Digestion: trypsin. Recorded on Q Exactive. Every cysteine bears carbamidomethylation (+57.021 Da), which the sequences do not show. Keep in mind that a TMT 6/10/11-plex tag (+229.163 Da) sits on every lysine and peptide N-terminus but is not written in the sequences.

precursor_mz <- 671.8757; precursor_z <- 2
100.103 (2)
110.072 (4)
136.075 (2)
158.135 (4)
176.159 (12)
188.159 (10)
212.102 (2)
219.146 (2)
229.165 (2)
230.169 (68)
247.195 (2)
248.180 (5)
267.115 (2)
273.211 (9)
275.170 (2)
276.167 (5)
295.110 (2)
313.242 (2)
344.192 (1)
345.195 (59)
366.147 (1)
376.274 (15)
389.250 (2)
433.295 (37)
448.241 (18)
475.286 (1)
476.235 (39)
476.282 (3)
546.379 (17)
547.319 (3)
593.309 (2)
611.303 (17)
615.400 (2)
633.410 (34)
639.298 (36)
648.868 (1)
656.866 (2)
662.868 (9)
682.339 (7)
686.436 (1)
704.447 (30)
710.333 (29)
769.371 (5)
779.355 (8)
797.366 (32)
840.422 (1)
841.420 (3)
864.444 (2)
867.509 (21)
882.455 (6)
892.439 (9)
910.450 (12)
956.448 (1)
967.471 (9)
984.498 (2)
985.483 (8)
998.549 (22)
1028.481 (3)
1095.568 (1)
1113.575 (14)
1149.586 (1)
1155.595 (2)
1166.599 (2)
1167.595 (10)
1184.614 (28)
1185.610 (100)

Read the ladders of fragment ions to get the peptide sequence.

The precursor appears at m/z 671.8757 with charge 2+; its neutral mass is 1341.737 Da.

y ions in order from the C-terminus, measured from water plus a proton (19.018):
y1 376.274: +357.256 = K(+229.16)
y2 433.295: +57.021 = G
y3 546.379: +113.084 = L/I
y4 633.410: +87.031 = S
y5 704.447: +71.037 = A
y6 867.509: +163.062 = Y
y7 998.549: +131.040 = M
Beyond the last y ion, up to the whole peptide (MH+): 344.20 = D with the terminal +229.16

From the N-terminus, the b series, with one proton (1.007) as its origin:
b1 345.195: +344.188 = D with the terminal +229.16
b2 476.235: +131.040 = M
b3 639.298: +163.063 = Y
b4 710.333: +71.035 = A
b5 797.366: +87.033 = S
b6 910.450: +113.084 = L/I
b7 967.471: +57.021 = G
From the final b ion to the whole peptide (MH+ minus water): 357.26 = K(+229.16)

Match = DMYASLGK, mass (calc.) = 1341.737 Da. Caveat: nothing in these steps tells L from I.

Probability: 0.99
Annotation:
m/z 136.075: imm(Y)
m/z 230.169: tag ion
m/z 267.115: internal MY-CO
m/z 295.110: internal MY
m/z 345.195: b1
m/z 366.147: internal MYA
m/z 376.274: y1
m/z 433.295: y2
m/z 448.241: a2
m/z 476.235: b2
m/z 546.379: y3
m/z 611.303: a3
m/z 615.400: y4-H2O
m/z 633.410: y4
m/z 639.298: b3
m/z 662.868: precursor-H2O++
m/z 682.339: a4
m/z 686.436: y5-H2O
m/z 704.447: y5
m/z 710.333: b4
m/z 769.371: a5
m/z 779.355: b5-H2O
m/z 797.366: b5
m/z 867.509: y6
m/z 882.455: a6
m/z 892.439: b6-H2O
m/z 910.450: b6
m/z 967.471: b7
m/z 998.549: y7